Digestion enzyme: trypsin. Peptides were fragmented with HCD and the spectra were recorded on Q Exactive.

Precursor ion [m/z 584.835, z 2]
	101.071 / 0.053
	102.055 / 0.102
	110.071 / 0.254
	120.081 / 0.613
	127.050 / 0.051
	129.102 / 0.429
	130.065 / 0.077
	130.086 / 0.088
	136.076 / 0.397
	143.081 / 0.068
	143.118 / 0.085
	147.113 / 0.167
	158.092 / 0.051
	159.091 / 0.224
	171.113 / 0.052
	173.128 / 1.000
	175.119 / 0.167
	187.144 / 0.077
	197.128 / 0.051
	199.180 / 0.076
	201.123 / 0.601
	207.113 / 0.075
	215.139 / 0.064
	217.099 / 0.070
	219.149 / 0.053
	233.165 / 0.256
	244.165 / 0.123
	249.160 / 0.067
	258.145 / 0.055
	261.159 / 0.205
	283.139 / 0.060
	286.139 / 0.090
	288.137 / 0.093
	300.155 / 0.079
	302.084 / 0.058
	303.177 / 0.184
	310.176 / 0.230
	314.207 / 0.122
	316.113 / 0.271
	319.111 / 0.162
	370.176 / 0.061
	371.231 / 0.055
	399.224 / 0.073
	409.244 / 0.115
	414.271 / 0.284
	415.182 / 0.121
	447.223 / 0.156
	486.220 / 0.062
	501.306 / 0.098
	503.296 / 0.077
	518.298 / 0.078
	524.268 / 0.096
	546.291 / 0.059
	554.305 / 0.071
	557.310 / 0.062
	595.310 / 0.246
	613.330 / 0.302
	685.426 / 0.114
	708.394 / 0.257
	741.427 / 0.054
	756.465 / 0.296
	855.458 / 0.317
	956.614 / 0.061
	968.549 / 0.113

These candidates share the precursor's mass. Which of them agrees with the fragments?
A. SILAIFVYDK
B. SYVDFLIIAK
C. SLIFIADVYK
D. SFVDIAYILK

SLIFIADVYK, listed as C. Count of matched b and y ions: 6 for A, 1 for B, 10 for C and 1 for D.

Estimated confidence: near certain, 99%
Peak labels: 120.081 -> imm(F) | 129.102 -> y1-H2O | 130.086 -> y1-NH3 | 136.076 -> imm(Y) | 147.113 -> y1 | 173.128 -> a2 | 201.123 -> b2 | 233.165 -> int IF-CO | 261.159 -> int IF | 286.139 -> int ADV | 300.155 -> int IAD | 310.176 -> y2 | 314.207 -> b3 | 399.224 -> int IADV | 409.244 -> y3 | 447.223 -> int FIAD | 524.268 -> y4 | 595.310 -> y5 | 708.394 -> y6 | 855.458 -> y7 | 968.549 -> y8